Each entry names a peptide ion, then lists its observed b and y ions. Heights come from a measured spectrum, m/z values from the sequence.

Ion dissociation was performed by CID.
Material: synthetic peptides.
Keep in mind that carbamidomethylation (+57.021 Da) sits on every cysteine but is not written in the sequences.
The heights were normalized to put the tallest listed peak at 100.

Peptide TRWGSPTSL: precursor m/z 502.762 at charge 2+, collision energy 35
219.134 : 35 = y2
251.132 : 1 = b4++
258.156 : 21 = b2
320.182 : 2 = y3
343.174 : 4 = b6++
393.698 : 7 = b7++
417.234 : 88 = y4
437.214 : 88 = b8++
444.235 : 9 = b3
452.238 : 1 = y8++
561.288 : 4 = y6
588.289 : 100 = b5
685.342 : 2 = b6
747.367 : 33 = y7
786.389 : 63 = b7
873.421 : 23 = b8
903.468 : 1 = y8

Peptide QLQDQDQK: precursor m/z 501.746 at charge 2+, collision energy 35
147.113 : 14 = y1
242.150 : 6 = b2
259.632 : 3 = y4++
275.171 : 25 = y2
317.146 : 8 = y5++
370.208 : 3 = b3
381.175 : 22 = y6++
390.198 : 25 = y3
485.235 : 100 = b4
518.257 : 18 = y4
613.294 : 12 = b5
633.284 : 40 = y5
728.321 : 23 = b6
761.342 : 10 = y6
856.380 : 4 = b7
874.427 : 3 = y7

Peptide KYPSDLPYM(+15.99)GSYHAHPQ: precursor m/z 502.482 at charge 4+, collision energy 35
146.586 : 1 = b2++
147.076 : 1 = y1
191.098 : 1 = y3++
195.113 : 1 = b3++
197.100 : 1 = y5+++
238.629 : 1 = b4++
244.129 : 1 = y2
251.454 : 1 = y6+++
280.465 : 1 = y7+++
292.166 : 1 = b2
295.146 : 1 = y5++
296.142 : 1 = b5++
299.472 : 1 = y8+++
348.484 : 1 = y9+++
352.684 : 13 = b6++
381.188 : 1 = y3
389.218 : 1 = b3
401.211 : 3 = b7++
420.193 : 1 = y7++
435.189 : 100 = y11+++
448.704 : 2 = y8++
452.225 : 1 = y4
472.884 : 5 = y12+++
476.250 : 1 = b4
482.742 : 2 = b8++
511.226 : 1 = y13+++
519.234 : 1 = b13+++
522.222 : 3 = y9++
540.237 : 1 = y14+++
556.260 : 1 = b9++
572.588 : 1 = y15+++
588.600 : 1 = b15+++
589.284 : 1 = y5
591.277 : 28 = b5
603.753 : 14 = y10++
626.942 : 2 = y16+++
652.280 : 100 = y11++
704.361 : 21 = b6
708.822 : 1 = y12++
709.818 : 1 = b12++
752.347 : 1 = y6
766.335 : 1 = y13++
778.348 : 1 = b13++
801.414 : 1 = b7
809.851 : 1 = y14++
813.867 : 1 = b14++
839.379 : 1 = y7
858.378 : 1 = y15++
882.396 : 1 = b15++
896.401 : 1 = y8
939.909 : 1 = y16++
964.477 : 1 = b8
1043.436 : 1 = y9

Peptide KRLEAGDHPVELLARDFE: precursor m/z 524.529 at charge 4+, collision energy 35
148.060 : 1 = y1
200.127 : 1 = b5+++
219.134 : 1 = b6+++
257.477 : 1 = b7+++
264.169 : 1 = b4++
285.203 : 1 = b2
295.129 : 2 = y2
299.687 : 1 = b5++
303.163 : 1 = b8+++
319.151 : 2 = y5++
328.198 : 1 = b6++
335.514 : 1 = b9+++
368.537 : 30 = b10+++
375.693 : 13 = y6++
385.711 : 1 = b7++
398.287 : 1 = b3
410.156 : 1 = y3
411.551 : 40 = b11+++
432.235 : 8 = y7++
442.566 : 1 = y11+++
449.246 : 35 = b12+++
454.241 : 36 = b8++
480.909 : 2 = y12+++
486.940 : 8 = b13+++
496.756 : 1 = y8++
502.767 : 4 = b9++
510.619 : 3 = b14+++
527.330 : 1 = b4
552.301 : 11 = b10++
562.653 : 7 = b15+++
566.257 : 12 = y4
566.609 : 12 = y15+++
594.817 : 28 = y10++
598.367 : 1 = b5
604.304 : 1 = y16+++
616.823 : 25 = b11++
637.294 : 80 = y5
650.018 : 45 = b17+++
656.338 : 6 = y17+++
663.346 : 1 = y11++
673.365 : 100 = b12++
720.859 : 1 = y12++
729.907 : 15 = b13++
750.378 : 24 = y6
765.425 : 1 = b14++
770.416 : 2 = b7
784.889 : 2 = y14++
843.476 : 1 = b15++
849.410 : 1 = y15++
863.462 : 8 = y7
900.989 : 1 = b16++
907.474 : 1 = b8
974.524 : 3 = b17++
992.505 : 18 = y8
1091.573 : 1 = y9
1188.626 : 1 = y10
1345.722 : 1 = b12